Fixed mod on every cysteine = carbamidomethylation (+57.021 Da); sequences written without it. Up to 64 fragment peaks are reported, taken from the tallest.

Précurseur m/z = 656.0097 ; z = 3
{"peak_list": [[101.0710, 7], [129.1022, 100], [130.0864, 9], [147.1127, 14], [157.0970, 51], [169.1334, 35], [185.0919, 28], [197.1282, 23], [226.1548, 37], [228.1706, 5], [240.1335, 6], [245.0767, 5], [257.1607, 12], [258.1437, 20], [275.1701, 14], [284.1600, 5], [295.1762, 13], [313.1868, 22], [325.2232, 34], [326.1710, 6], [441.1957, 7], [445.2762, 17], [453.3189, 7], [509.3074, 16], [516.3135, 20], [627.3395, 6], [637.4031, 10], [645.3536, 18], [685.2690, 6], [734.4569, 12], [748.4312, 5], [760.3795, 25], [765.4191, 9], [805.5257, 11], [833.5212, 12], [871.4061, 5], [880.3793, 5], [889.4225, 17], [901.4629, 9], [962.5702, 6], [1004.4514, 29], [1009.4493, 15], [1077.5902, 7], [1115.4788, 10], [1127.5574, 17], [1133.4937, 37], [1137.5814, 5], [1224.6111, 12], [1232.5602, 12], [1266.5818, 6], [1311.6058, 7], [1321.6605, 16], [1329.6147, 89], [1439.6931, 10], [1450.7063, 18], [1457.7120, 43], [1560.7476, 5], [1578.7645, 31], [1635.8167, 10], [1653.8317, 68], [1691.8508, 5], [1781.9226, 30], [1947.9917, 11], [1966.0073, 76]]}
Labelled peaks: y1 = 147.11, y2 = 275.17, y4 = 445.28, y5 = 516.31, y6 = 645.35, y7 = 760.38, y8 = 889.42, y9 = 1004.45, y10 = 1133.49, y11 = 1232.56, y12 = 1329.61, y13 = 1457.71, y15 = 1653.83, y16 = 1781.92, b2 = 185.09, b3 = 313.19, b3^2 = 157.10, b5 = 509.31, b6 = 637.40, b7 = 734.46, b8 = 833.52, b9 = 962.57, b10 = 1077.59, b12 = 1321.66, b13 = 1450.71, b15 = 1578.76, b16 = 1691.85, y1-H2O = 129.10, y1-NH3 = 130.09, y2-H2O = 257.16, y2-NH3 = 258.14, y6-H2O = 627.34, y8-H2O = 871.41, y10-H2O = 1115.48, y12-H2O = 1311.61, y13-H2O = 1439.69, y15-H2O = 1635.82, b3-H2O = 295.18, b15-H2O = 1560.75, a8 = 805.53, parent = 1966.01, internal-PV-CO = 169.13, internal-PV = 197.13, internal-PK = 226.15, internal-VK = 228.17, internal-ED = 245.08, internal-KPV = 325.22, internal-PVE = 326.17, internal-PVED = 441.20, internal-KPVK = 453.32, internal-PVEDED = 685.27, Q immonium = 101.07
Call: SPKPVKPVEDEDEAGLQK [near certain]
Calculated mass: 1965.0055 Da | Neutral mass: 1965.007 Da | Order not fixed by the main ion series: S1-P2, P4-V5

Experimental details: Experimental condition: material: cells. Enzyme: trypsin. Data were collected on Orbitrap Fusion Lumos.